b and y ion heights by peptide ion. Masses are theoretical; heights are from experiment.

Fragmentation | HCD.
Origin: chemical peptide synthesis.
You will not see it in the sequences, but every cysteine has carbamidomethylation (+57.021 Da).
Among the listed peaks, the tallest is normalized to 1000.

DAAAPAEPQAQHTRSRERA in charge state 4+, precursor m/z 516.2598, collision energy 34
(578.631,1000) [y15 3+]
(258.108,250) [b3]
(187.071,240) [b2]
(718.877,170) [y12 2+]
(602.310,160) [y16 3+]
(479.587,110) [y12 3+]
(625.989,80) [y17 3+]
(546.280,60) [y14 3+]
(818.917,60) [y14 2+]
(783.398,50) [y13 2+]
(329.146,40) [b4]
(522.601,30) [y13 3+]
(867.443,20) [y15 2+]

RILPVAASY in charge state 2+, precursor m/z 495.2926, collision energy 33
(650.435,1000) [b6]
(721.472,800) [b7]
(182.081,750) [y1]
(269.113,640) [y2]
(579.398,560) [b5]
(808.504,290) [b8]
(383.277,230) [b3]
(325.721,110) [b6 2+]
(240.668,60) [b4 2+]
(270.192,20) [b2]
(290.202,20) [b5 2+]
(340.150,20) [y3]
(404.756,20) [b8 2+]
(480.329,20) [b4]

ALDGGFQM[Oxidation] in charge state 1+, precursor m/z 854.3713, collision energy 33
(294.112,1000) [y2]
(441.180,313) [y3]
(166.053,224) [y1]
(561.267,194) [b6]
(414.198,164) [b5]
(185.128,119) [b2]
(300.155,104) [b3]
(555.223,90) [y5]
(689.325,90) [b7]
(498.202,75) [y4]
(670.250,75) [y6]
(357.177,45) [b4]

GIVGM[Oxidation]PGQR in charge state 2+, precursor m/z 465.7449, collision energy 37
(457.252,1000) [y4]
(661.309,340) [y6]
(171.113,320) [b2]
(175.119,140) [y1]
(760.377,120) [y7]
(604.287,50) [y5]
(229.130,40) [y4 2+]
(360.199,40) [y3]
(270.181,30) [b3]
(327.203,30) [b4]
(302.647,20) [y5 2+]
(303.178,20) [y2]

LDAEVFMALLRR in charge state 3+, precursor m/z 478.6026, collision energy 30
(603.345,1000) [y10 2+]
(660.858,990) [y11 2+]
(503.305,280) [y8 2+]
(229.118,210) [b2]
(567.826,200) [y9 2+]
(453.771,160) [y7 2+]
(175.119,80) [y1]
(300.155,60) [b3]
(380.237,20) [y6 2+]
(628.425,20) [y5]
(759.466,20) [y6]
(906.534,20) [y7]

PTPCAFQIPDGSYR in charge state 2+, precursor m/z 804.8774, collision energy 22
(705.827,1000) [y12 2+]
(694.315,160) [y6]
(915.439,90) [b8]
(807.400,50) [y7]
(482.236,40) [y4]
(756.351,40) [y13 2+]
(1410.647,40) [y12]
(199.108,30) [b2]
(802.355,30) [b7]
(935.458,30) [y8]
(1082.526,30) [y9]
(527.228,20) [b5]
(674.297,20) [b6]
(1127.519,20) [b10]
(1153.564,20) [y10]

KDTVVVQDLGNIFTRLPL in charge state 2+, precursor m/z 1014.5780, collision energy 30
(900.504,1000) [b16 2+]
(543.314,444) [b5]
(642.382,389) [b6]
(1030.604,389) [y9]
(244.129,333) [b2]
(843.962,333) [b15 2+]
(1143.688,333) [y10]
(1386.774,333) [y12]
(444.245,278) [b4]
(746.456,278) [y6]
(1258.715,278) [y11]
(1485.842,278) [y13]
(229.155,222) [y2]
(885.468,222) [b8]
(599.388,167) [y5]
(770.441,167) [b7]
(345.177,111) [b3]
(498.340,111) [y4]
(859.540,111) [y7]
(949.031,111) [b17 2+]
(973.583,111) [y8]
(998.552,111) [b9]
(1282.700,56) [b12]
(1584.911,56) [y14]

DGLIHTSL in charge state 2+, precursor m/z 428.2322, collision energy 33
(457.241,1000) [y4]
(132.102,950) [y1]
(570.325,870) [y5]
(110.071,790) [imm. H]
(173.056,580) [b2]
(286.140,300) [b3]
(219.134,280) [y2]
(536.283,170) [b5]
(683.409,120) [y6]
(637.330,100) [b6]
(740.430,90) [y7]
(342.208,80) [y6 2+]
(320.182,70) [y3]

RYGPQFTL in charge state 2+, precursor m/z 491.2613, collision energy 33
(602.305,1000) [b5]
(749.373,510) [b6]
(233.150,340) [y2]
(377.193,240) [b3]
(132.102,220) [y1]
(850.421,160) [b7]
(301.656,80) [b5 2+]
(425.714,80) [b7 2+]
(474.246,80) [b4]
(320.172,60) [b2]
(237.627,30) [b4 2+]
(375.190,20) [b6 2+]
(380.218,10) [y3]

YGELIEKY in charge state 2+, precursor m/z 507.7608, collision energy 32
(310.176,1000) [y2]
(221.092,990) [b2]
(350.135,780) [b3]
(439.219,520) [y3]
(851.451,490) [y7]
(182.081,330) [y1]
(552.303,300) [y4]
(463.219,220) [b4]
(665.387,220) [y5]
(794.429,120) [y6]
(833.440,60) [b7]
(417.224,40) [b7 2+]
(276.655,30) [y4 2+]
(576.303,30) [b5]
(705.345,10) [b6]

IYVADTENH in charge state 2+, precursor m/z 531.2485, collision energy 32
(785.342,1000) [y7]
(277.155,860) [b2]
(686.274,850) [y6]
(270.120,340) [y2]
(500.210,280) [y4]
(615.237,280) [y5]
(948.406,270) [y8]
(156.077,260) [y1]
(399.162,120) [y3]
(376.223,80) [b3]

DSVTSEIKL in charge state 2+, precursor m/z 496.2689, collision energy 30
(690.403,1000) [y6]
(260.197,430) [y2]
(589.356,330) [y5]
(203.066,320) [b2]
(789.472,280) [y7]
(132.102,240) [y1]
(373.281,160) [y3]
(302.135,70) [b3]
(502.324,60) [y4]
(619.257,30) [b6]
(345.705,20) [y6 2+]
(395.239,20) [y7 2+]
(876.504,20) [y8]

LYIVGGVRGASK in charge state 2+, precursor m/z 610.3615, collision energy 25
(277.155,1000) [b2]
(472.288,830) [y10 2+]
(731.416,790) [y8]
(830.484,630) [y9]
(390.239,550) [b3]
(943.568,340) [y10]
(553.819,280) [y11 2+]
(674.394,160) [y7]
(415.746,140) [y9 2+]
(489.307,100) [b4]
(234.145,80) [y2]
(147.113,60) [y1]
(986.578,50) [b10]
(1073.610,40) [b11]
(362.203,30) [y4]
(518.305,30) [y5]
(546.329,30) [b5]
(617.373,30) [y6]
(366.212,20) [y8 2+]
(858.520,20) [b8]
(1106.632,20) [y11]